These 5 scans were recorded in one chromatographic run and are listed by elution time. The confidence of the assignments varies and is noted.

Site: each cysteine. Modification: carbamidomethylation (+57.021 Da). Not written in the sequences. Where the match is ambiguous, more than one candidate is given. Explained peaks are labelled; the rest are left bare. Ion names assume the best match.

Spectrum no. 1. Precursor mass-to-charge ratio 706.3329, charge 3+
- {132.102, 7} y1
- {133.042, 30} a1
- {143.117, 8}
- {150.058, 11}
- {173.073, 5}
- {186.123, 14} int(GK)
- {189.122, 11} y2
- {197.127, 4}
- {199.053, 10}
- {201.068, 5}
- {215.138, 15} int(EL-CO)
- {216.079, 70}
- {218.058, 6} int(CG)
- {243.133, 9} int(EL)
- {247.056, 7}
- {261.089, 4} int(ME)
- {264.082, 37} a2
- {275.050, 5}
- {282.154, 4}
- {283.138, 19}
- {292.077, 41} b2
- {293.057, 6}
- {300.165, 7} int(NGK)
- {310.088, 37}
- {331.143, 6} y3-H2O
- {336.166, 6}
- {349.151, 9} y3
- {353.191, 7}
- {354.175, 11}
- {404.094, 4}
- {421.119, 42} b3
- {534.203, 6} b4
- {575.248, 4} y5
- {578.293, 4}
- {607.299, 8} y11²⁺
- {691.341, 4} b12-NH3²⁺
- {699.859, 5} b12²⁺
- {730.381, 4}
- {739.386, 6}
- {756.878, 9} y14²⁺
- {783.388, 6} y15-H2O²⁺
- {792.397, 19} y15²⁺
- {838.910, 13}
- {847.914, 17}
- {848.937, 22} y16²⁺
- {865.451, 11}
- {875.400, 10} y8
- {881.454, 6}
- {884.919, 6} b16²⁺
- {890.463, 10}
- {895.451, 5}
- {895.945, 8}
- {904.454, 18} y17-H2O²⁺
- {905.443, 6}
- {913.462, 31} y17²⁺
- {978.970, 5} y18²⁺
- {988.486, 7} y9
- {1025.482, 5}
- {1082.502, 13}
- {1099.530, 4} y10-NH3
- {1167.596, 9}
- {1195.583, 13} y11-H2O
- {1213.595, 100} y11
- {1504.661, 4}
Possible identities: {"CMELANGKPQIRSGPECGL": "99%"}
Calculated monoisotopic mass: 2115.9864 Da
Mass error: -4.5 ppm
Protein match: ADAMTS-like protein 2 (Adamtsl2, Q7TSK7)
Organism: Mus musculus
Residues the ladder does not order: N6-K8, P9-Q10, S13-G14, P15-E16

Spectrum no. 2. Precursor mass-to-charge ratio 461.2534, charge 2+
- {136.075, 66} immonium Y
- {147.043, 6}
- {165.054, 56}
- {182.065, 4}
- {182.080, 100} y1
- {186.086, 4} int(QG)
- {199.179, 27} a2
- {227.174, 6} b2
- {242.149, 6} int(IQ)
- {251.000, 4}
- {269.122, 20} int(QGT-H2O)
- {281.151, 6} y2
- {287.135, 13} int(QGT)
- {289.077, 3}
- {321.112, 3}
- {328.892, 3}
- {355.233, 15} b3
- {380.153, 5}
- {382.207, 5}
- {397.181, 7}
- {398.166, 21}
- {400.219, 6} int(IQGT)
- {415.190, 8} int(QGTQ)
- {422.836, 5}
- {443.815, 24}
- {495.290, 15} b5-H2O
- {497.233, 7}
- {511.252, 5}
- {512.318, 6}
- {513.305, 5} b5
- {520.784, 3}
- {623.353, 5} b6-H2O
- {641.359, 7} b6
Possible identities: {"LIQGTQVY": "85%"}
Calculated monoisotopic mass: 920.4967 Da
Mass error: -4.9 ppm
Protein match: Hemopexin (Hpx, Q91X72)
Organism: Mus musculus
Residues the ladder does not order: G4-T5

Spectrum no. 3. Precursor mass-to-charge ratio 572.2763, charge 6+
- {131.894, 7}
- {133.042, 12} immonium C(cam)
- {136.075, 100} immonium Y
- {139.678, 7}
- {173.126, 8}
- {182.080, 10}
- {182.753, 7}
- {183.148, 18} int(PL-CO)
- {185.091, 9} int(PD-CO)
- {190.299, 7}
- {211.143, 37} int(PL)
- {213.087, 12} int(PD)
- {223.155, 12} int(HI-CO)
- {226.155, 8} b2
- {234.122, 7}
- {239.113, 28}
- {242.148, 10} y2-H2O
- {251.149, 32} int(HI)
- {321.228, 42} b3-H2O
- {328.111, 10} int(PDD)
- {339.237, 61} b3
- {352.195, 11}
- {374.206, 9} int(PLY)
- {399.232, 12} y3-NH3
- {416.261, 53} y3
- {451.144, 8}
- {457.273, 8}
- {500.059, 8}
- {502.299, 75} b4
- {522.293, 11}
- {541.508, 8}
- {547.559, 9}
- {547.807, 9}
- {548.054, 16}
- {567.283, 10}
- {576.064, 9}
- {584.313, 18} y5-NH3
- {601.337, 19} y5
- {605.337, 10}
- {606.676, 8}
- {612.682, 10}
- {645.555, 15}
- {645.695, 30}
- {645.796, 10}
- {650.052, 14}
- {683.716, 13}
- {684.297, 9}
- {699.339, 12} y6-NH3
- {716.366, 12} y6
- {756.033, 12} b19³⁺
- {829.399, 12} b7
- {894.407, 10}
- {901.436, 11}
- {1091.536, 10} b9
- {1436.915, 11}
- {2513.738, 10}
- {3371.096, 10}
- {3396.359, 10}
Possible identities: {"KPLYPDDYVHISSKPCDLHCSTVDGQRQL": "90%"}
Calculated monoisotopic mass: 3427.6289 Da
Mass error: -4.3 ppm
Protein match: ADAMTS-like protein 2 (Adamtsl2, Q7TSK7)
Organism: Mus musculus
Residues the ladder does not order: K1-P2, P5-D7, Y8-V9, H10-H19, C20-V23, G25-Q26, R27-L29

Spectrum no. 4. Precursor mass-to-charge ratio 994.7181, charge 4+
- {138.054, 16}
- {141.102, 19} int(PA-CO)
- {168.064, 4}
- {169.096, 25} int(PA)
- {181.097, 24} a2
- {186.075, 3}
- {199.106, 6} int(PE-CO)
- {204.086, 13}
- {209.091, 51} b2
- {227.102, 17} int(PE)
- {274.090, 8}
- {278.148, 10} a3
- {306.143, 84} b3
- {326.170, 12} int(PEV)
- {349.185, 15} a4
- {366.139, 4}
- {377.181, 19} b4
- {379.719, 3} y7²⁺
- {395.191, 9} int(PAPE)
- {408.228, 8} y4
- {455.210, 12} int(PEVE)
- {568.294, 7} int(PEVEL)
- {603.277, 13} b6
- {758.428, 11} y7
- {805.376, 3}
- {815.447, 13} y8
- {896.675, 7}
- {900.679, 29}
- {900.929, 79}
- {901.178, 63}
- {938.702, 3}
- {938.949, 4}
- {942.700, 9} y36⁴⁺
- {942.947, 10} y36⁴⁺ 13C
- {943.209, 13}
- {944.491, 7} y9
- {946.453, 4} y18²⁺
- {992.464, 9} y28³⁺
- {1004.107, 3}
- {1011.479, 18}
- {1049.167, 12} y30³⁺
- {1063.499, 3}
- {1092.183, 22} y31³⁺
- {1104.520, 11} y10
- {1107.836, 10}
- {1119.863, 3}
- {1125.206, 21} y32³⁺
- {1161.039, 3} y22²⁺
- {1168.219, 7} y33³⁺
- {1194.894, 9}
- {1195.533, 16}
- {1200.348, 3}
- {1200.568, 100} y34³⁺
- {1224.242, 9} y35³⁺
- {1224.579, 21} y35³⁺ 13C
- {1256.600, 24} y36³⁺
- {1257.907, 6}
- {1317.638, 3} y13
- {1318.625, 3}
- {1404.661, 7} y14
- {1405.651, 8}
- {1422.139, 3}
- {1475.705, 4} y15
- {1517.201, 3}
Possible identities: {"(-17.03)-QPPAPEVELGPSRGQESNEVCKQASGGVCEGPPRGKGF": "90%"}
Calculated monoisotopic mass: 3974.8639 Da
Mass error: -5.2 ppm
Protein match: ADAMTS-like protein 2 (Adamtsl2, Q7TSK7)
Organism: Mus musculus
Residues the ladder does not order: Q1-P2, L9-G10, P11-E16, S17-V20, C21-Q23, G26-V28, P32-R34, G35-F38

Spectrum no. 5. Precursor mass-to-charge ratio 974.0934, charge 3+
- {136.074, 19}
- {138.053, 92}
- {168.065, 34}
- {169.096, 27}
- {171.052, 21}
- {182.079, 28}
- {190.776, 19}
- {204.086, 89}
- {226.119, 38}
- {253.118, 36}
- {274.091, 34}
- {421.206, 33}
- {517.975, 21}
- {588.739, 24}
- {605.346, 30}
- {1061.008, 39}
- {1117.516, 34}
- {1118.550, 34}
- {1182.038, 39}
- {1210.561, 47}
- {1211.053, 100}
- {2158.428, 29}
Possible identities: no reliable match

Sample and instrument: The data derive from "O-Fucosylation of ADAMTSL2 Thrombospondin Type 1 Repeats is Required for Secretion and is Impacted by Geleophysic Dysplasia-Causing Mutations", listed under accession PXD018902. This one is from Mus musculus. Experimental condition: strain: HEK293T (expression host); material: purified recombinant ADAMTSL2-Myc-6xHis protein. Digestion enzyme: chymotrypsin. Mass spectrometer Q Exactive, fragmentation HCD.